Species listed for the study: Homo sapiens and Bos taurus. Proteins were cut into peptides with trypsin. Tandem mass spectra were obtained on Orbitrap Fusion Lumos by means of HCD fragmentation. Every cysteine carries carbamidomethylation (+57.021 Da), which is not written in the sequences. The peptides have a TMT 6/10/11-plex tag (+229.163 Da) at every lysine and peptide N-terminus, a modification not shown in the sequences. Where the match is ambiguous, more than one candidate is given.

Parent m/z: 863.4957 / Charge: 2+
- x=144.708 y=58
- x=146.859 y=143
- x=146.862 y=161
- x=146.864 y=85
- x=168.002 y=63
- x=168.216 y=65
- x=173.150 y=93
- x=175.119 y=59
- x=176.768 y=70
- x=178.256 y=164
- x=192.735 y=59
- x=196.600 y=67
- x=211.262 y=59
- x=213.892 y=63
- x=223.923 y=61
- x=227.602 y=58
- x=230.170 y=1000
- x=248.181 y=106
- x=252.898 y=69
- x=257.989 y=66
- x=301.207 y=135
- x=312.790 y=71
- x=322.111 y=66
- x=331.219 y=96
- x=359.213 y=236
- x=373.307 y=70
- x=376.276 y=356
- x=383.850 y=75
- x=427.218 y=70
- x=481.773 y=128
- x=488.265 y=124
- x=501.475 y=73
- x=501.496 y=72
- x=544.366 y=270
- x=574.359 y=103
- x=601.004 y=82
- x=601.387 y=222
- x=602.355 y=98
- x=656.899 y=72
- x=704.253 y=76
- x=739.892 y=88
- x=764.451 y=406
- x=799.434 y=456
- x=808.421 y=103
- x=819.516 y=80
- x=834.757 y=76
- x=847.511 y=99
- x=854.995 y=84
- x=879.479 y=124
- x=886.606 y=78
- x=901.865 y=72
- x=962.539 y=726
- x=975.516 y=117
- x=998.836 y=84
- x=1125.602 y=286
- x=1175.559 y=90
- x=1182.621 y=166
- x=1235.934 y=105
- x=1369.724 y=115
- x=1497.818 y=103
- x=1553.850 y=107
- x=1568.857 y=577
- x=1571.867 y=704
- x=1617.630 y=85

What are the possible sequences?
EMKDYGPAK
Probability correct: 99%

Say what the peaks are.
230.17 is tag ion | 331.22 is a1 | 359.21 is b1 | 376.28 is y1 | 481.77 is b4 2+ | 544.37 is y3 | 601.39 is y4 | 764.45 is y5 | 819.52 is a3 | 847.51 is b3 | 879.48 is y6 | 962.54 is b4 | 1125.60 is b5 | 1182.62 is b6

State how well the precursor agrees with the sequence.
From the calculated m/z, 863.4943, an error of +1.7 ppm follows.

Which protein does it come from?
High mobility group protein B3 (HMGB3, O15347, Homo sapiens), residues 74 to 82; number of other genes with the same peptide: 2.

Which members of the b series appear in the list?
b1, b3, b4, b5 and b6.